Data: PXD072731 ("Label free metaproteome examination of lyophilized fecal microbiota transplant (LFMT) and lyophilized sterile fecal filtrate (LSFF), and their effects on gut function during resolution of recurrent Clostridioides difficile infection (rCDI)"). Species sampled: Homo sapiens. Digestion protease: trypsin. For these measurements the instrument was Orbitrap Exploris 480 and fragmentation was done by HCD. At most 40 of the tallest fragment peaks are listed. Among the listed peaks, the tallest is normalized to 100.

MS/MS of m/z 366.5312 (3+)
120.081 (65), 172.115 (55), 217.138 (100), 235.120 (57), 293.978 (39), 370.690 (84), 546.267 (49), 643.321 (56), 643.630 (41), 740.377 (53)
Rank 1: MILPPHFDK
How sure: 0.80
Close rivals: something else - 0.20
Fragment matches: immonium F at 120.081, a2 at 217.138, int(PH) at 235.120, y6++ at 370.690, y4 at 546.267, y5 at 643.321, y6 at 740.377